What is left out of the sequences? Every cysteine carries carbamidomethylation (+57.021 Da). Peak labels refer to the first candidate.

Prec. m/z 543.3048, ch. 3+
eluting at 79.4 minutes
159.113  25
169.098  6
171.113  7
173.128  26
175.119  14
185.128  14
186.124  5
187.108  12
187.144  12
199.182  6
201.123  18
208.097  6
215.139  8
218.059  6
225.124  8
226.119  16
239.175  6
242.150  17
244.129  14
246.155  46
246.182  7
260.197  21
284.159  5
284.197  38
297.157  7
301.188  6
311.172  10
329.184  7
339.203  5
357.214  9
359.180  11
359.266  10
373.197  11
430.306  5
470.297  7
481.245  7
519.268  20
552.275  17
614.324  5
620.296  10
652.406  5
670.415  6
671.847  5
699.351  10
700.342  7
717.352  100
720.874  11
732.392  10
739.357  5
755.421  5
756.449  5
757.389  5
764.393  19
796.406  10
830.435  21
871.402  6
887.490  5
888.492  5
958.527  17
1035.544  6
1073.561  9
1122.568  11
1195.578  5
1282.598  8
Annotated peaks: 175.119 [y(1)]; 225.124 [b(2)-NH3]; 242.150 [b(2)]; 246.155 [y(2)]; 301.188 [a(3)]; 311.172 [b(3)-H2O]; 329.184 [b(3)]; 357.214 [LDK internal]; 359.180 [y(7)++]; 470.297 [ILDK internal]; 620.296 [y(6)]; 699.351 [y(7)-H2O]; 717.352 [y(7)]; 830.435 [y(8)]; 958.527 [y(9)]; 1073.561 [y(10)]
Best match: IQSILDKLPTASDAR (prob. 99%)
Chemical formula: C70H122N20O24
Theoretical neutral mass: 1626.8941 Da
Precursor error: -0.9 ppm
Matched intensity: 39%
Cleavages seen: 9 of 14
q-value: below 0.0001
Protein: ATPase (Rmet_2790, Q1LJL3)
Location: 68-82
Species: Cupriavidus metallidurans
Precursor neutral mass: 1626.893 Da

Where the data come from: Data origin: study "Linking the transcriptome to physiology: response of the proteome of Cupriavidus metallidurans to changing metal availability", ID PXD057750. This one is from Cupriavidus metallidurans CH34. The sample: medium: Tris-buffered mineral salt medium with sodium gluconate. The protein sample was treated with trypsin for digestion. Spectra from Orbitrap Exploris 480, fragmentation method HCD.